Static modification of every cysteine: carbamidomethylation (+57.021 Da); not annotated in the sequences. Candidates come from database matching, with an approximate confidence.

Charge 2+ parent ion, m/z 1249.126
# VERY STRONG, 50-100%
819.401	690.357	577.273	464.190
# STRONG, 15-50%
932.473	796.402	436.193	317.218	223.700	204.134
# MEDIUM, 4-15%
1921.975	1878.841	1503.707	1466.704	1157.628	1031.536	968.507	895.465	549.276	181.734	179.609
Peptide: (pyro)-QSAGHLIELVENNDVVSMGGFIGK
Chance of being right: 0.90
Chemical formula: C109H173N29O36S
Theoretical neutral mass: 2496.2319 Da
Share of listed intensity explained: 82%
From protein: Putative aspartokinase (NVIE_021110, A0A060HLL3)
Organism: Nitrososphaera viennensis
Observed mass: 2496.237 Da
Fragment assignments: 204.134 (y2), 317.218 (y3), 796.402 (y8), 895.465 (y9), 1466.704 (y14), 464.190 (b5), 577.273 (b6), 690.357 (b7), 819.401 (b8), 932.473 (b9), 1503.707 (b14), 436.193 (a5), 549.276 (a6)

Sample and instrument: The sample is from Nitrososphaera viennensis EN76. The digesting enzyme was trypsin. The instrument was Q Exactive Plus. Fragments with a clear isotope pattern were recalculated as singly charged ions.